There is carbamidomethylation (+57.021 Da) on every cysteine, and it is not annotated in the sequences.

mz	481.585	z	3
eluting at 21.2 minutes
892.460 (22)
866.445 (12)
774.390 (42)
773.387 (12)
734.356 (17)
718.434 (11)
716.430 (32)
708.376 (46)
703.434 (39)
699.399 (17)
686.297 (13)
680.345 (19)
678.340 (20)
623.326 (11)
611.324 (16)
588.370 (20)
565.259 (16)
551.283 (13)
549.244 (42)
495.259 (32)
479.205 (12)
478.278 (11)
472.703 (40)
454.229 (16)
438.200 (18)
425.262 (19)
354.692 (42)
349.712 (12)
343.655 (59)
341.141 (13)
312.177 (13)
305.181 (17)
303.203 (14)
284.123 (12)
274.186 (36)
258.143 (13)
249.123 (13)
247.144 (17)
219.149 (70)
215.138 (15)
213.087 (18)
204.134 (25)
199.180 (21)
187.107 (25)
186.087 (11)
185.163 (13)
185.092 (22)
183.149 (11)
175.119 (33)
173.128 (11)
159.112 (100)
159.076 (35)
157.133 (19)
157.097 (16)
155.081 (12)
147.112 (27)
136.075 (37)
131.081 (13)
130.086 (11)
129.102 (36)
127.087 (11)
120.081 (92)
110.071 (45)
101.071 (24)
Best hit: LPDAGPPSPADHLR (very likely)
Molecular formula: C63H99N19O20
Calculated mass: 1441.7314 Da
Residues whose order the peaks leave open: L1-G5, P7-S8, A10-D11, H12-L13
Matched peaks:
ion	m/z
y1 +R	175.119
y3 +HL	425.262
y5 +AD	611.324
y6 +P	708.376
y6(2+)	354.692
y8 +PS	892.460
y9(2+) +P	495.259
b5	454.229
b6 +P	551.283
a2	183.149
H immonium	110.071

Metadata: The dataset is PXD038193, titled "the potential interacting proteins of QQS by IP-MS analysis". The specimen is from Arabidopsis thaliana. Experimental condition: material: anthers; time: flower stage 12-15; genotype: wild type; extract: anti-FLAG immunoprecipitation. Peptides were produced with trypsin as the protease. Spectra were recorded on LTQ using HCD fragmentation.